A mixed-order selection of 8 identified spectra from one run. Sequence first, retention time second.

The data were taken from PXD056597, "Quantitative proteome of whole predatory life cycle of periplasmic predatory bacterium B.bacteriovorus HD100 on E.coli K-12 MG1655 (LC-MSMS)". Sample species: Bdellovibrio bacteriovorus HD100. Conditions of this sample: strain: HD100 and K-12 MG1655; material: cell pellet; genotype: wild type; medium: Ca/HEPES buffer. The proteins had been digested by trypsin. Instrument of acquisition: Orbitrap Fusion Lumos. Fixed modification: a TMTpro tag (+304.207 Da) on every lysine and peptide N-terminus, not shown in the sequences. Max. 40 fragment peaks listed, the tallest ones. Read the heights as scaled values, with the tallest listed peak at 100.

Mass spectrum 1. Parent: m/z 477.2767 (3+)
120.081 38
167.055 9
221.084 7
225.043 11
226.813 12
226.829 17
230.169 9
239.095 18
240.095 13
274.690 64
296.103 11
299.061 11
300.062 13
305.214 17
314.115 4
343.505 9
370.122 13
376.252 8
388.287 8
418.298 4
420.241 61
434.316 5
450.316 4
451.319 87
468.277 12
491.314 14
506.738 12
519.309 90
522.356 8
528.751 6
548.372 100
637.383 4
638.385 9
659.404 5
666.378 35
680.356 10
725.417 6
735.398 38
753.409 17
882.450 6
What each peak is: 120.08 immonium F; 274.69 y(2)++; 305.21 tag ion; 420.24 b(1); 451.32 y(1); 491.31 a(2); 519.31 b(2); 548.37 y(2); 638.39 a(3); 659.40 y(3)-H2O; 666.38 b(3); 725.42 a(4); 735.40 b(4)-H2O; 753.41 b(4); 882.45 b(5)
Shortlist:
#1 DVFSEPK | 98%
Eluted at 58.3 min

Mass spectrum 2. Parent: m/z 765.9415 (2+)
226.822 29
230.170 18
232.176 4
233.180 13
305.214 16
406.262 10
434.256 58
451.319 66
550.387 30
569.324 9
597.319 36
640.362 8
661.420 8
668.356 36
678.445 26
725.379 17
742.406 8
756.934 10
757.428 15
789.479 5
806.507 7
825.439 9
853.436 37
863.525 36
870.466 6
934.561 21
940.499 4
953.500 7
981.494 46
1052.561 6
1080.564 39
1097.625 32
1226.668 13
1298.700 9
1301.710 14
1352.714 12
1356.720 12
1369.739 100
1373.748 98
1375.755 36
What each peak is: 305.21 tag ion; 406.26 a(1); 434.26 b(1); 451.32 y(1); 550.39 y(2); 569.32 a(2); 597.32 b(2); 640.36 a(3); 661.42 y(3)-NH3; 668.36 b(3); 678.45 y(3); 725.38 b(4); 756.93 precursor-H2O++; 757.43 precursor-NH3++; 789.48 y(4)-NH3; 806.51 y(4); 825.44 a(5); 853.44 b(5); 863.53 y(5); 934.56 y(6); 953.50 a(6); 981.49 b(6); 1052.56 a(7); 1080.56 b(7); 1097.63 y(7)
Shortlist:
#1 EYAGQQVK | 99%
Eluted at 43.2 min

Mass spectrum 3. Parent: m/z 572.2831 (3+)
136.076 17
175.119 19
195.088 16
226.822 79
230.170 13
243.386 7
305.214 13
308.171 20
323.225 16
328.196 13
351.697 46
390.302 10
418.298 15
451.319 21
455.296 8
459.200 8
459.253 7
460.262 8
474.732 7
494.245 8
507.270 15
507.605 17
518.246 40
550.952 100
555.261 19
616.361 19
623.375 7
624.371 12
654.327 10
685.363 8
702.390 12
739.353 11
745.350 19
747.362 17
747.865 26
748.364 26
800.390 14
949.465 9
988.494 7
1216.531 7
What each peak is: 175.12 y(1); 305.21 tag ion; 351.70 y(5)++; 390.30 a(1); 418.30 b(1); 460.26 y(3); 474.73 y(7)++; 518.25 y(8)++; 550.95 precursor-CH4SO+++; 616.36 b(3)-CH4SO; 685.36 y(5)-NH3; 702.39 y(5); 800.39 y(6)-NH3; 949.47 b(6)-CH4SO
Shortlist:
#1 LM(ox)DSMDLERER | 98%
Eluted at 51.4 min

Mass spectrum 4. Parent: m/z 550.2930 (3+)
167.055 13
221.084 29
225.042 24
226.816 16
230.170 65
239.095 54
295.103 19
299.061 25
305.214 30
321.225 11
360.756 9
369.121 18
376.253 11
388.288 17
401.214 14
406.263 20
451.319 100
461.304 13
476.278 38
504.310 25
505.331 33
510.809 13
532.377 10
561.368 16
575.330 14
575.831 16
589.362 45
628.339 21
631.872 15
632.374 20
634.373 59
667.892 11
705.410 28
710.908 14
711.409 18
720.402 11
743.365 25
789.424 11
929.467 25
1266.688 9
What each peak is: 305.21 tag ion; 401.21 y(3); 476.28 b(2); 561.37 a(3); 589.36 b(3); 628.34 y(5); 720.40 b(4); 743.37 y(6); 789.42 b(5)-H2O; 929.47 y(8)
Shortlist:
#1 GNLMSVDVQPER | 99%
Eluted at 59.2 min

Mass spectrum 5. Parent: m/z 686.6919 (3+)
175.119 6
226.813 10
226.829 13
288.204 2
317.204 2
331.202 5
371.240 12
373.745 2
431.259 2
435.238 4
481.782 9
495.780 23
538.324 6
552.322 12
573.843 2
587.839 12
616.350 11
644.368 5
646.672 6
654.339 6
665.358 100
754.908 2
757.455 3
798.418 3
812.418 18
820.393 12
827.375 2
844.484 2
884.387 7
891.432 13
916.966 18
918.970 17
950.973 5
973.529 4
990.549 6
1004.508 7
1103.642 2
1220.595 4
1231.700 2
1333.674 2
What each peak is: 175.12 y(1); 288.20 y(2); 331.20 b(3)++; 371.24 y(3)-CH4SO; 431.26 b(5)++; 435.24 y(3); 495.78 b(6)++; 552.32 b(7)++; 587.84 b(8)++; 616.35 b(9)++; 644.37 b(3)-NH3; 665.36 precursor-CH4SO+++; 754.91 b(11)++; 757.46 b(4)-NH3; 812.42 b(12)++; 820.39 y(7)-CH4SO; 827.38 y(6); 844.48 b(5)-NH3; 884.39 y(7); 891.43 y(8)-CH4SO; 973.53 b(6)-NH3; 990.55 b(6); 1103.64 b(7); 1220.60 y(11)-CH4SO; 1231.70 b(9); 1333.67 y(12)-CH4SO
Shortlist:
#1 RAELSELAGYNDM(ox)IR | 99%
Eluted at 59.5 min

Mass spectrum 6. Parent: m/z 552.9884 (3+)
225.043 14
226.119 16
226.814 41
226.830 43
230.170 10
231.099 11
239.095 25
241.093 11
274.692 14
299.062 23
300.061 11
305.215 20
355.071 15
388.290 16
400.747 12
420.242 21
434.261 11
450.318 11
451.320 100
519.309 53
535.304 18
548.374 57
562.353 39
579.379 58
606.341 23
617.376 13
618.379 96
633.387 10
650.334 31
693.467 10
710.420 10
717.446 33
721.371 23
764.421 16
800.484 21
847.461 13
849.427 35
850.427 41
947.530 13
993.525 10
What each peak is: 231.10 int. TE; 305.22 tag ion; 420.24 b(1); 451.32 y(1); 519.31 b(2); 562.35 y(2)-NH3; 579.38 y(2); 618.38 b(3); 710.42 y(3); 717.45 b(4); 800.48 b(5)-H2O; 947.53 b(6)
Shortlist:
#1 DVVVTEMQK | 99%
Eluted at 61.2 min

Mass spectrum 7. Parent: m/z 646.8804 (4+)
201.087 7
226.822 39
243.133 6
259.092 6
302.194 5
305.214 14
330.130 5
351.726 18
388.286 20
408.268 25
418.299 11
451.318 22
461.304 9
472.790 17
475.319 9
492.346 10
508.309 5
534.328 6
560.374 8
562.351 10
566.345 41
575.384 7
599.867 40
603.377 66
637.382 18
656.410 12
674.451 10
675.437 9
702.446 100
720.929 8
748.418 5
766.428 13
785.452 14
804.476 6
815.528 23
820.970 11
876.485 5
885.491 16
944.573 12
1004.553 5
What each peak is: 201.09 int. EA; 243.13 int. IE; 259.09 int. EE; 305.21 tag ion; 330.13 int. EAE; 418.30 b(1); 451.32 y(1); 475.32 b(2); 562.35 int. KE; 566.35 y(2); 575.38 a(3); 599.87 y(5)++; 603.38 b(3); 637.38 y(3); 656.41 y(6)++; 674.45 a(4); 675.44 int. EIK; 702.45 b(4); 720.93 y(7)++; 748.42 y(4)-H2O; 766.43 y(4); 785.45 y(8)++; 804.48 int. EEIK; 815.53 b(5); 820.97 y(9)++; 876.49 y(10)-H2O++; 885.49 y(10)++; 944.57 b(6)
Shortlist:
#1 IGQVIEAEEIKEADK | 99%
Eluted at 76.2 min

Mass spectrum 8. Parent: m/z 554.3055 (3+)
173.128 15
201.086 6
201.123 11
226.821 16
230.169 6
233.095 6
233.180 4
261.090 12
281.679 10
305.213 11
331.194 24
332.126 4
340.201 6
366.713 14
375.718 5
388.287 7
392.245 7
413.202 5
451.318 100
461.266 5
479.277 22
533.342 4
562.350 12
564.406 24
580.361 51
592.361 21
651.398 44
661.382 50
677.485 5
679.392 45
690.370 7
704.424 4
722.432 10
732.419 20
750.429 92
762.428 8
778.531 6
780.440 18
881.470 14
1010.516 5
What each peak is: 173.13 int. SL-CO; 201.09 int. EA; 201.12 int. SL; 233.10 int. ME-CO; 261.09 int. ME; 281.68 y(2)-H2O++; 305.21 tag ion; 332.13 int. AME; 392.25 b(1); 451.32 y(1); 461.27 b(2)-H2O; 479.28 b(2); 562.35 y(2)-H2O; 580.36 y(2); 592.36 b(3); 651.40 y(3); 661.38 b(4)-H2O; 679.39 b(4); 722.43 a(5); 732.42 b(5)-H2O; 750.43 b(5); 762.43 y(4)-H2O; 780.44 y(4); 881.47 b(6); 1010.52 b(7)
Shortlist:
#1 SSLSAMEAEK | 99%
Eluted at 56.5 min